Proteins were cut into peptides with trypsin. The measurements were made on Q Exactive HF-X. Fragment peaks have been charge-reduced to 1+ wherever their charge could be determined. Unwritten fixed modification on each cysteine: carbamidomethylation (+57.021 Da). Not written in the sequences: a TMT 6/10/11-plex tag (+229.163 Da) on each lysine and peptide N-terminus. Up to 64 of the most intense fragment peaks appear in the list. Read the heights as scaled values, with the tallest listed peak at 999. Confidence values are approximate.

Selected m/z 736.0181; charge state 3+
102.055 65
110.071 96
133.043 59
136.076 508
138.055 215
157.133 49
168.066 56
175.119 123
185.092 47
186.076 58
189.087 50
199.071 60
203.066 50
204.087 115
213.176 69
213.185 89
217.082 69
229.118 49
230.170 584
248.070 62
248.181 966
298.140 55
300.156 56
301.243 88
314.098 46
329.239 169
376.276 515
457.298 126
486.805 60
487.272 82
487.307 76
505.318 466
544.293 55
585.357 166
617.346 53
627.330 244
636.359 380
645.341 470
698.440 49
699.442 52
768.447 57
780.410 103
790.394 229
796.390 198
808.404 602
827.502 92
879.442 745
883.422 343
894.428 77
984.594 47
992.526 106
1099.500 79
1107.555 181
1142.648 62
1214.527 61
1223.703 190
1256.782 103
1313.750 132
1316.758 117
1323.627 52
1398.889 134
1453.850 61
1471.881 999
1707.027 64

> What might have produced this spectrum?
AGEGTYALDSESCMEK
Confidence in the match: high, 99%

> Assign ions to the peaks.
- E immonium, 102.055
- C(cam) immonium, 133.043
- Y immonium, 136.076
- internal SE-28, 189.087
- internal SE-18, 199.071
- internal DS, 203.066
- internal SE, 217.082
- internal LD, 229.118
- tag ion, 230.170
- internal SC, 248.070
- internal ALD, 300.156
- y1, 376.276
- b3, 487.272
- y2-18, 487.307
- y2, 505.318
- b4, 544.293
- a5, 617.346
- b5-18, 627.330
- y3, 636.359
- b5, 645.341
- a6, 780.410
- b6-18, 790.394
- y4, 796.390
- b6, 808.404
- b7, 879.442
- y5, 883.422
- b8, 992.526
- y7, 1099.500
- b9, 1107.555
- y8, 1214.527
- b11, 1323.627

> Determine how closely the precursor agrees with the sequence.
Using the theoretical m/z of 736.0185, one obtains an error of -0.5 ppm.

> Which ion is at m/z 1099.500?
Peak at m/z 1099.500, assigned y7: the last 7 residues (SESCMEK), charge 1+.

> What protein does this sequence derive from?
Pescadillo homolog (PES1, O00541), residues 260 to 275.

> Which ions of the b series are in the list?
b3, b4, b5, b6, b7, b8, b9 and b11.